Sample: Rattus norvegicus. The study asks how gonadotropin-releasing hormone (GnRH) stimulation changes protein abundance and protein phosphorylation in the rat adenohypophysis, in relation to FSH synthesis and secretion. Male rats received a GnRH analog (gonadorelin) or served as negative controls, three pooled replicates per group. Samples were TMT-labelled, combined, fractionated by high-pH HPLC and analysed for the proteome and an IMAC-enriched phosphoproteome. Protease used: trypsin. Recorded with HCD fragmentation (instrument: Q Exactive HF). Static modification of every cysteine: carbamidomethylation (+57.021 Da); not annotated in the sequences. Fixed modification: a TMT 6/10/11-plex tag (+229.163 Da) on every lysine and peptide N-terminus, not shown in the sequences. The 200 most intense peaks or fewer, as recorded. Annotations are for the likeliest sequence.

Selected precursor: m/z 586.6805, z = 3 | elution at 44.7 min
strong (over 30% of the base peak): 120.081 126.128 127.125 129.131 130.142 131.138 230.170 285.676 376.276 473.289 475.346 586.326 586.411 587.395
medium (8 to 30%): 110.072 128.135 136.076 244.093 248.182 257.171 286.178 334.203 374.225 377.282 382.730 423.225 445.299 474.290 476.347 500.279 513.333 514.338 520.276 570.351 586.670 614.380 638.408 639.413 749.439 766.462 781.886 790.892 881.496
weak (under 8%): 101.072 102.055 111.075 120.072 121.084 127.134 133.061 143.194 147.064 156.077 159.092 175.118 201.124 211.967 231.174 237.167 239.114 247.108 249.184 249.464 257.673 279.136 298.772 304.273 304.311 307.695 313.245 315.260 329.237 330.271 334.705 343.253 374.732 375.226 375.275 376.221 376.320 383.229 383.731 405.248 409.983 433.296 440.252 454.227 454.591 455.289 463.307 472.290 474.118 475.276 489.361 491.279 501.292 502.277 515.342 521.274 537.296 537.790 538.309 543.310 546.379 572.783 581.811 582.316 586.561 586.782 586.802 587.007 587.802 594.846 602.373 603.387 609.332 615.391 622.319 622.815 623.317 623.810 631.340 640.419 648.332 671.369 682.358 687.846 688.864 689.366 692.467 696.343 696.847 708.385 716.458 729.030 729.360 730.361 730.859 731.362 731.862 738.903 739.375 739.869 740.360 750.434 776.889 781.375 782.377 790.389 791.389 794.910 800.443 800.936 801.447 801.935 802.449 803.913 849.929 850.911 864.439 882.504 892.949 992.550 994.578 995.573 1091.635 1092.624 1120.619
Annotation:
| m/z | ion |
|---|---|
| 101.072 | immonium Q |
| 126.128 | reporter |
| 127.125 | reporter |
| 127.134 | reporter |
| 128.135 | reporter |
| 129.131 | reporter |
| 130.142 | reporter |
| 131.138 | reporter |
| 136.076 | immonium Y |
| 230.170 | cleaved tag |
| 231.174 | cleaved tag iso1 |
| 244.093 | int(DQ) |
| 374.225 | b2 |
| 375.226 | b2 iso1 |
| 376.276 | y1 |
| 377.282 | y1 iso1 |
| 405.248 | int(PPPL) |
| 423.225 | int(PPLD) |
| 445.299 | a3 |
| 454.227 | int(PLDQ) |
| 455.289 | b3-H2O |
| 473.289 | b3 |
| 474.290 | b3 iso1 |
| 475.346 | y2 |
| 476.347 | y2 iso1 |
| 520.276 | int(PPPLD) |
| 570.351 | b4 |
| 594.846 | y8²⁺ |
| 638.408 | y3 |
| 639.413 | y3 iso1 |
| 640.419 | y3 iso2 |
| 648.332 | int(PPPLDQ) |
| 749.439 | y4-NH3 |
| 766.462 | y4 |
| 881.496 | y5 |
| 882.504 | y5 iso1 |
| 992.550 | b8 |
| 994.578 | y6 |
| 995.573 | y6 iso1 |
| 1091.635 | y7 |
| 1092.624 | a9 |
| 1120.619 | b9 |
Match: GSVPPPLDQYVK - 0.99
Mods: only the fixed ones
Monoisotopic mass: 1757.0129 Da
Error: +3.8 ppm
Explained intensity: 49%
Bonds covered: 10 of 11
Organism: Rattus norvegicus
Residues the ladder does not order: G1-S2